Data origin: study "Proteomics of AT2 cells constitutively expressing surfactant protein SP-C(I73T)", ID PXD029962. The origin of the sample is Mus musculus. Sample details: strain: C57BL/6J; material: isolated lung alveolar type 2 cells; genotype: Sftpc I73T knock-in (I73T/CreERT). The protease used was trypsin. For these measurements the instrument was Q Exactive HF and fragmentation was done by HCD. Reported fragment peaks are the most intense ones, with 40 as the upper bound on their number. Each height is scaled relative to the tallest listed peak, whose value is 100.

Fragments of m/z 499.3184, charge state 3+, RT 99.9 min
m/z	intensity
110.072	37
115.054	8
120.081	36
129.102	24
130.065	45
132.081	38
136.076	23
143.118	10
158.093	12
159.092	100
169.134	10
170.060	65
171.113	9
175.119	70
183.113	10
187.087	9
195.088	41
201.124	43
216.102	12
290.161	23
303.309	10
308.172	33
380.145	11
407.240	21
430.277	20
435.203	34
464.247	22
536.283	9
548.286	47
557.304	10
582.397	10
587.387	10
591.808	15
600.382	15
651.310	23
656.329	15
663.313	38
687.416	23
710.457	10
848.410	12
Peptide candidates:
* KVAIIGAGVSGLAAIR, probable, 90%
Modifications: none
Precursor error: +5.9 ppm
Explained intensity: 16%
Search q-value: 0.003
Protein: Flavin-containing monooxygenase 3 (Fmo3, P97501)
Residues: 4-19
Fragment assignments: 158.09 y1-17 | 175.12 y1 | 430.28 y4 | 582.40 b6 | 600.38 y6 | 687.42 y7 | 710.46 b8